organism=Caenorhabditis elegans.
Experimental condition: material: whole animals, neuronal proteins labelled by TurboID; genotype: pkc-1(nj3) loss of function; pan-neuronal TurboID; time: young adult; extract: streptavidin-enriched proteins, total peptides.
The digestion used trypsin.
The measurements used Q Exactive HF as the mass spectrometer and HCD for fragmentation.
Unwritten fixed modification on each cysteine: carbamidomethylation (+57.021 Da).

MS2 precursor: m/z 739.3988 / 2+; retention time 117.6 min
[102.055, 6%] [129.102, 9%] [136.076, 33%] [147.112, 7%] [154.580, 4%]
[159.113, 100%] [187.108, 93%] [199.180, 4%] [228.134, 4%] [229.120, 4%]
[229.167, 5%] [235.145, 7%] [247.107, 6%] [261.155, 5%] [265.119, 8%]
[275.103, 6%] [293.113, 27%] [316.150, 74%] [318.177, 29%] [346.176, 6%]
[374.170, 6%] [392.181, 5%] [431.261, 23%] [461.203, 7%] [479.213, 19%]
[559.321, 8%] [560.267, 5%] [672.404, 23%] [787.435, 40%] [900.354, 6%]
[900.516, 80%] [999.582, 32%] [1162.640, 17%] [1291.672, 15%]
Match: SVEYVLDLQLGGGK
Match confidence: 99%
Molecular formula: C66H108N16O22; Calculated monoisotopic mass: 1476.7824 Da; Precursor error: +0.4 ppm; Share of listed intensity explained: 92%; Cleavages seen: 11 of 13; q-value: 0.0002; From protein: Aspartic protease 1 (asp-1, G5EEI4); Position in protein: 335-348; Protein's organism: Caenorhabditis elegans; Precursor neutral mass: 1476.783 Da
Annotation: 102.055 [imm(E)]; 129.102 [y1-H2O]; 136.076 [imm(Y)]; 147.112 [y1]; 159.113 [a2]; 187.108 [b2]; 228.134 [int(LGG)]; 229.120 [int(VE)]; 261.155 [y3]; 265.119 [int(EY-CO)]; 275.103 [int(EY-H2O)]; 293.113 [int(EY)]; 316.150 [b3]; 318.177 [y4]; 374.170 [int(VEY-H2O)]; 392.181 [int(VEY)]; 431.261 [y5]; 461.203 [b4-H2O]; 479.213 [b4]; 559.321 [y6]; 560.267 [b5-H2O]; 672.404 [y7]; 787.435 [y8]; 900.516 [y9]; 999.582 [y10]; 1162.640 [y11]